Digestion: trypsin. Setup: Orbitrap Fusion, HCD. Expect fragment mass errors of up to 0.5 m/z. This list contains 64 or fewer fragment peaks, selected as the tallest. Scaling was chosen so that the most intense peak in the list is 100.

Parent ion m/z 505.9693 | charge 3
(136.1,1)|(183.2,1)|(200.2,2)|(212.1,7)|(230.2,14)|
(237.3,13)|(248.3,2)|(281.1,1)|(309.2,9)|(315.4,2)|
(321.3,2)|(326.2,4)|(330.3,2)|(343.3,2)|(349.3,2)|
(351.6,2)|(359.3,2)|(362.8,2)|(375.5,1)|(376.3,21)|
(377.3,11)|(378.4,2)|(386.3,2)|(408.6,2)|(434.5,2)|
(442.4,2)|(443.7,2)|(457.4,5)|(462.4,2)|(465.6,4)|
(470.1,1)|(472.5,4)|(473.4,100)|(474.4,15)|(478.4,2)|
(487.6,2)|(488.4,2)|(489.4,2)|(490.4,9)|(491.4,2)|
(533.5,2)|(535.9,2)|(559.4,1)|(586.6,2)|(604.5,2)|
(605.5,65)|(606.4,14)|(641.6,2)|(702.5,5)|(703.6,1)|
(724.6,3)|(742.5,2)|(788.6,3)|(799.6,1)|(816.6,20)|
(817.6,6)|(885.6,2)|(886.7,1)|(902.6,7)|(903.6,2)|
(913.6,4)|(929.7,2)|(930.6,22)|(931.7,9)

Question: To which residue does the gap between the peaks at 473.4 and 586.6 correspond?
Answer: The gap comes to 113.2. The residue that fits is leucine or isoleucine (L/I), residue mass 113.1.

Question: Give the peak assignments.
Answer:
376.3: y1
473.4: y2
237.3: y2^2
586.6: y3
490.4: b2
605.5: b3
702.5: b4
816.6: b5
930.6: b6
913.6: b6-NH3
474.4: y2 isotope
491.4: b2 isotope
606.4: b3 isotope
703.6: b4 isotope
817.6: b5 isotope
931.7: b6 isotope

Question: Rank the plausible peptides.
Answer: [+229.1629]-FLDPNNIPK[+229.1629] - 99%

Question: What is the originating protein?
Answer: Dolichyl pyrophosphate Glc1Man9GlcNAc2 alpha-1,3-glucosyltransferase (ALG8, Q9BVK2), residues 305 to 313.

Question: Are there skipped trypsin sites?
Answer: No missed cleavages.

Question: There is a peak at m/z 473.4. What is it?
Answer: m/z: 473.4 | Ion: y2 | Description: the last 2 residues (PK), charge 1+